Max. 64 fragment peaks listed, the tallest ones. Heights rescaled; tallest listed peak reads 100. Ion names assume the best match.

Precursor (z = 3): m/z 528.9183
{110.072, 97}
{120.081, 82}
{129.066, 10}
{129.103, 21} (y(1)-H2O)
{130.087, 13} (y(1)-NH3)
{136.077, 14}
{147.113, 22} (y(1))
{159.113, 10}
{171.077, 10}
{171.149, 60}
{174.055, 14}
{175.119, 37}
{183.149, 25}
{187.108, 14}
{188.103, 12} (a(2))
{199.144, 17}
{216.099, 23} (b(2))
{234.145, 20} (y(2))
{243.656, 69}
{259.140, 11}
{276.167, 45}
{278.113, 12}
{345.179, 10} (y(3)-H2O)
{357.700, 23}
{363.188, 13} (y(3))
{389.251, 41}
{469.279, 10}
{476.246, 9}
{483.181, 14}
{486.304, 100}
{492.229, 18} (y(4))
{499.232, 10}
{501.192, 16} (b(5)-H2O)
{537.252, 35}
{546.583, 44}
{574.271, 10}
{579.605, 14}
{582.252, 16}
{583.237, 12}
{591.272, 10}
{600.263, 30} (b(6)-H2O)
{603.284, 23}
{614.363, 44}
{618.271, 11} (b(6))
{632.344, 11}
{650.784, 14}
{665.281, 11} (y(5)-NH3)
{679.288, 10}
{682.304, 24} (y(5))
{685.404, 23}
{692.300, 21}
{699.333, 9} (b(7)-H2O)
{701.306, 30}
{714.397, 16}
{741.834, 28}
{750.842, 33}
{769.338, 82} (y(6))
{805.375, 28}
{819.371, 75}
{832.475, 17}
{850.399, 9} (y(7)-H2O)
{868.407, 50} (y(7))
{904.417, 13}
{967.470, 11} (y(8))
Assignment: NTDTSVVVSW[+3.9949]EESK, good, 90%
Modified residues: oxidation to kynurenine on W10 | Formula: C66H105N17O28 | Calculated mass: 1583.7315 Da | Precursor error: +1.0 ppm | Intensity explained: 24% | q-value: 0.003 | Organism: Homo sapiens

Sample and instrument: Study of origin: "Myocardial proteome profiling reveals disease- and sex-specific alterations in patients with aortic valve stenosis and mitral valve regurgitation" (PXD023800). Biological source: Homo sapiens. Sample details: run type: pooled QC; method: Q Exactive HF-X, label-free data-dependent acquisition, unfractionated. The proteins underwent trypsin digestion. These are HCD spectra.